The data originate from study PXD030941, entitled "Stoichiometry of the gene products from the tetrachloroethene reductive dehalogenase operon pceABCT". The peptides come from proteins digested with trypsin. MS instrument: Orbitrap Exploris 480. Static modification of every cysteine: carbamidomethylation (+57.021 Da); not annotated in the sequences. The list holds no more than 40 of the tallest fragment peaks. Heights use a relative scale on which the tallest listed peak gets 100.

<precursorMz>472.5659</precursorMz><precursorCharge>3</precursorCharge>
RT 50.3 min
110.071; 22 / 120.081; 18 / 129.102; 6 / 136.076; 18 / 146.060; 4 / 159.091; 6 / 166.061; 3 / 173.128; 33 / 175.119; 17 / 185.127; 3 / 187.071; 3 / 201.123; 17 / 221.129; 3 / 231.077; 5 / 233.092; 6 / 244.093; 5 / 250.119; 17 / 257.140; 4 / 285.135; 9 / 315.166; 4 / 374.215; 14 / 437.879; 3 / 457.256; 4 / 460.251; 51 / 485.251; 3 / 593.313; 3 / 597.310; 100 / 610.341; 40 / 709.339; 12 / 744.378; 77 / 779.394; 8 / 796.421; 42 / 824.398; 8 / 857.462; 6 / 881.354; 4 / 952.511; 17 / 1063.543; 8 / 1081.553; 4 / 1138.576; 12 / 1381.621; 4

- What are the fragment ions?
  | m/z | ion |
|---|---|
| 175.119 | y1 |
| 374.215 | y3 |
| 610.341 | y5 |
| 796.421 | y6 |
| 952.511 | y8 |
| 1081.553 | y9 |
| 1138.576 | y10 |
| 593.313 | y5-NH3 |
| 779.394 | y6-NH3 |
| 1063.543 | y9-H2O |
| 250.119 | a2 |
| 244.093 | int. GEG |
| 110.071 | H immonium |
| 136.076 | Y immonium |
| 159.091 | W immonium |

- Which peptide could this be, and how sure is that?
  NYGEGVWHVAQR
ID confidence: firm, 99%
Other contenders: none